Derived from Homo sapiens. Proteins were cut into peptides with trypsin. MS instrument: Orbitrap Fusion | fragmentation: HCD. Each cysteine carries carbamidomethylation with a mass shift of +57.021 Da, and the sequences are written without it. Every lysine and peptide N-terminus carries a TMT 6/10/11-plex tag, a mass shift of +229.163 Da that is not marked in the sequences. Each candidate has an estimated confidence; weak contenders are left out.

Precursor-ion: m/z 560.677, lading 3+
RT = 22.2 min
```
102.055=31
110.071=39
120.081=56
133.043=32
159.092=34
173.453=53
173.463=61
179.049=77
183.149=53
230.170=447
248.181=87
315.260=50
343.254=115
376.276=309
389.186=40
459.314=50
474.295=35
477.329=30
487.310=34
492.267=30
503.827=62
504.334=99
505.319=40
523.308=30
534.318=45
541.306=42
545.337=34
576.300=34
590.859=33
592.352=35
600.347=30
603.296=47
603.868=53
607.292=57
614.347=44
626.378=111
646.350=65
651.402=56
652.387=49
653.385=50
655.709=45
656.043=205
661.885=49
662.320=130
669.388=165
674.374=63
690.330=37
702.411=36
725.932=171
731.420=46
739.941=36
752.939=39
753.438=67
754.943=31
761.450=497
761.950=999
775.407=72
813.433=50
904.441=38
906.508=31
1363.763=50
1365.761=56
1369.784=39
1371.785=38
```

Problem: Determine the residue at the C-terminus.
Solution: Lysine [K].

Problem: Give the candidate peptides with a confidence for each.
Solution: LMAECLKK, confident

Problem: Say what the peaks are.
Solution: immonium E = 102.055, immonium C(cam) = 133.043, cleaved tag = 230.170, a1+ = 315.260, b1+ = 343.254, y1+ = 376.276, b2+ = 474.295, y4++ = 503.827, b3+ = 545.337, y6++ = 603.868, y7++ = 669.388, b4+ = 674.374

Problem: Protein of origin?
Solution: Serine/threonine-protein kinase B-raf (BRAF, P15056), residues 692 to 699.